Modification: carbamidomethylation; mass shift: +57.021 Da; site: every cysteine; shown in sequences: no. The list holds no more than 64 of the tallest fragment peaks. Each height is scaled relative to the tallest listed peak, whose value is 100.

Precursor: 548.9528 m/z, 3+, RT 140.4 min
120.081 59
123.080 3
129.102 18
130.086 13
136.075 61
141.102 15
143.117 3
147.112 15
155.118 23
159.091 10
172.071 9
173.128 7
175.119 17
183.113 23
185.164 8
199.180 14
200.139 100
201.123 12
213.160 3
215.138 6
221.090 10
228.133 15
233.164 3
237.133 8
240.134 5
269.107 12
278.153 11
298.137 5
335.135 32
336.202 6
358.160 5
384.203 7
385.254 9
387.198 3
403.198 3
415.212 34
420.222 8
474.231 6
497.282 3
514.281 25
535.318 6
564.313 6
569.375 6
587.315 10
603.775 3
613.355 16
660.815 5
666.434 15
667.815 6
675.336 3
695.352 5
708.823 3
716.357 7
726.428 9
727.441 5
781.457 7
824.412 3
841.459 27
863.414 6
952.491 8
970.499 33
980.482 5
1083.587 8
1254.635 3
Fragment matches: 200.139 [a2], 136.075 [imm. Y], 415.212 [y3], 970.499 [y8], 335.135 [internal-YGN], 841.459 [y7], 514.281 [y4], 129.102 [y1-H2O], 613.355 [y5], 228.133 [b2], 147.112 [y1], 130.086 [y1-NH3], 269.107 [internal-HM], 278.153 [y2], 221.090 [internal-YG], 726.428 [y6], 172.071 [internal-GN], 952.491 [y8-H2O], 1083.587 [y9], 237.133 [internal-VH], 185.164 [internal-LV-CO], 336.202 [internal-VVH], 358.160 [internal-IED], 213.160 [internal-LV], 1254.635 [y11], 675.336 [b6]
Call: NIYGNIEDLVVHMK - 99%
PTMs: none
Molecular formula: C73H117N19O22S
Matched intensity: 59%
Cleavages seen: 11 of 13
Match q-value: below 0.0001
Protein: Alkyldihydroxyacetonephosphate synthase, peroxisomal (Agps, Q8C0I1)
Protein positions: 311-324
Species: Mus musculus
Observed mass: 1643.837 Da

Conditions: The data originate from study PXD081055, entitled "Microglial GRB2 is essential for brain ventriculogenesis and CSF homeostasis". The biological material was derived from Mus musculus. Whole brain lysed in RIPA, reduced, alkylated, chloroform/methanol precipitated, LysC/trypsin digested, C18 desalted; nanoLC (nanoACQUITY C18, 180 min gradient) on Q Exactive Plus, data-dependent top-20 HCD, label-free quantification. Experimental condition: material: whole brain; genotype: microglia-specific Grb2 knockout (Cx3cr1-Cre Grb2 fl/fl); health: hydrocephalus. The digestion used trypsin. Peptides were fragmented with HCD and the spectra were recorded on Q Exactive Plus.